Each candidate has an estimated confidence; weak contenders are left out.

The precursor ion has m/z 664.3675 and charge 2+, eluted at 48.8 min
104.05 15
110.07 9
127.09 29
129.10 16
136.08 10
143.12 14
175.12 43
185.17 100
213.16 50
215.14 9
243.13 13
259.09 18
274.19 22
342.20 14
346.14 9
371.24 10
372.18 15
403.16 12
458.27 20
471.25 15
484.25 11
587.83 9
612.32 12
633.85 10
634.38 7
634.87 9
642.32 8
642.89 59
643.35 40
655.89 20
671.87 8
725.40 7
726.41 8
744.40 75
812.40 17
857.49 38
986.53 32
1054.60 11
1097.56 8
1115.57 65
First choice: VIEELTGQSPVR
Assignment confidence: 0.99
Modifications: none
Chemical formula: C57H98N16O20
Bond coverage: 9 of 11
Source protein: Large ribosomal subunit protein uL5 (rpl5, Q6LXE0)
Protein positions: 39-50
Order taken from the database: V1-I2, G7-Q8
Fragment annotation: 175.12 [y1], 185.17 [a2], 213.16 [b2], 215.14 [internal-LT], 243.13 [internal-IE], 259.09 [internal-EE], 274.19 [y2], 342.20 [b3], 371.24 [y3], 372.18 [internal-IEE], 458.27 [y4], 471.25 [b4], 643.35 [y6], 744.40 [y7], 857.49 [y8], 986.53 [y9], 1097.56 [y10-H2O], 1115.57 [y10]

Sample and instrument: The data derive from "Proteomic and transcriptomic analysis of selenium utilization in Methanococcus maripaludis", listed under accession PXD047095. The sample analysed here came from Methanococcus maripaludis. The study asks which genes and proteins of the methanogenic archaeon Methanococcus maripaludis respond to selenium supply. Five replicate cultures grown with selenite (culture 0) were serially passaged eight times in selenium-free medium (cultures 1 to 8), and the proteome and transcriptome of selenium-adequate and selenium-depleted cells were compared. Selenium sources and putative transporter mutants were further tested with a reporter strain. Cell pellets lysed in urea/thiourea, reduced with DTT, alkylated with iodoacetamide, trypsin digested, ZipTip C18 desalted; nanoLC on Acclaim PepMap C18 with label-free DDA on a Q Exactive HF via NanoMate. Conditions of this sample: strain: JJ (DSM 2067); genome: CP026606; material: cells; medium: McSe medium. Digest: trypsin. Frag. method: HCD.